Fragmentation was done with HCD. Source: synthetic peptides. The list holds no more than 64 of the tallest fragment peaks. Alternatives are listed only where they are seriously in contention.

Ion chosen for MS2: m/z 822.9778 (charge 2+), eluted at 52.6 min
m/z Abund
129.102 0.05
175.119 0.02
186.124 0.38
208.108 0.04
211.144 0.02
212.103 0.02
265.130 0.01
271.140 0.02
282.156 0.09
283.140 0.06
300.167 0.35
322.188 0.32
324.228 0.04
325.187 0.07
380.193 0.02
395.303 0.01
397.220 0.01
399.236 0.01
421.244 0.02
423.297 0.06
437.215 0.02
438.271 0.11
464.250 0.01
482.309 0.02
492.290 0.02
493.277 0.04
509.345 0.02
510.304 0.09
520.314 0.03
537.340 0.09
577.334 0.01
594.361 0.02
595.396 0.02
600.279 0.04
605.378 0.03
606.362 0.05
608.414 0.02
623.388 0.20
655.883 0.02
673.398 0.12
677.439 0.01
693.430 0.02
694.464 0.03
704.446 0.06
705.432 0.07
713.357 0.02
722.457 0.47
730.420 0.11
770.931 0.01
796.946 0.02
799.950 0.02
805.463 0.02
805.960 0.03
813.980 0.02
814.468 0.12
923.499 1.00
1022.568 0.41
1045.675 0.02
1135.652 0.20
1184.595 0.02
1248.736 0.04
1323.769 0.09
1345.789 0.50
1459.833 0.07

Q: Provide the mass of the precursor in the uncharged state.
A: Subtract 1.00728 from the m/z and multiply the result by 2: 1643.941 Da.

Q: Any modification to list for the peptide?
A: No reportable modification.

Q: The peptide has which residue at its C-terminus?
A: Arginine, written R.

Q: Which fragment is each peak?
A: y1+ +R (175.119), y2+ +F (322.188), y3+ +D (437.215), y4+ +Y (600.279), y5+ +L (713.357), y7+ +PL (923.499), y8+ +V (1022.568), y9+ +L (1135.652), y10+ +L (1248.736), y11+ +P (1345.789), y11++ (673.398), y12+ +N (1459.833), y12++ (730.420), b2+ +GK (186.124), b3+ +N (300.167), b4+ +P (397.220), b5+ +L (510.304), b6+ +L (623.388), b7+ +V (722.457), b10+ +PLL (1045.675), b12+ +YD (1323.769), b3-H2O+ (282.156), b3-NH3+ (283.140), b4-NH3+ (380.193), b5-H2O+ (492.290), b5-NH3+ (493.277), b6-H2O+ (605.378), b6-NH3+ (606.362), b7-H2O+ (704.446), b7-NH3+ (705.432), a5+ (482.309), a6+ (595.396), a7+ (694.464), precursor-H2O++ (813.980), precursor-NH3++ (814.468), int PL (211.144), int NP (212.103), int PLL (324.228), int NPL (325.187), int PLLV (423.297), int NPLL (438.271)

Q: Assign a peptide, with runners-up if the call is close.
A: GKNPLLVPLLYDFR
P(correct): 0.99